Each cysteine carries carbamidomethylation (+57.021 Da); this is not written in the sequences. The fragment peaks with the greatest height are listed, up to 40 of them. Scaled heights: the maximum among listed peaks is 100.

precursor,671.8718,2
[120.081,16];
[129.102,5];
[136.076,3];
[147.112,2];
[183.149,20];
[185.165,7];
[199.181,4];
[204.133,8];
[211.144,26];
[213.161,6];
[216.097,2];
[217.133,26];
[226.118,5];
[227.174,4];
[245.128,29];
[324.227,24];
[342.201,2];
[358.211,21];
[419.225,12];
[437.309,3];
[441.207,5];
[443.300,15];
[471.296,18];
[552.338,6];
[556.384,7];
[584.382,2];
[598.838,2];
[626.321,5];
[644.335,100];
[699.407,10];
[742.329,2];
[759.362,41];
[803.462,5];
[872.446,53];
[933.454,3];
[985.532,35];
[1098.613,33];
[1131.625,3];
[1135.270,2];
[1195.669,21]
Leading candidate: FPLLIDPQSQGK
Match probability: 99%
Modifications: none | Theoretical neutral mass: 1341.7293 Da | Intensity explained: 95% | Cleavages seen: 9 of 11 | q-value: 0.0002
Ion assignments:
644.335	y6+
872.446	y8+
759.362	y7+
985.532	y9+
1098.613	y10+
245.128	b2+
211.144	int PL
217.133	a2+
324.227	int PLL
358.211	b3+
1195.669	y11+
183.149	int PL-CO
471.296	b4+
120.081	imm(F)
443.300	a4+
419.225	y4+
699.407	b6+
204.133	y2+
556.384	a5+
552.338	int PLLID
226.118	int PQ
626.321	y6-H2O+
129.102	y1-H2O+
441.207	int PQSQ
227.174	int LL
199.181	int LL-CO
437.309	int PLLI
147.112	y1+
342.201	int LID
742.329	y7-NH3+
216.097	int QS
584.382	b5+

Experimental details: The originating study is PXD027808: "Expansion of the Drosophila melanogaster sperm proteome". Sampled organism(s): Drosophila melanogaster. Sample conditions: strain: w1118; material: sperm from seminal vesicles; time: 7 days old; medium: cornmeal medium. The peptides come from proteins digested with trypsin. The spectra were recorded on Q Exactive.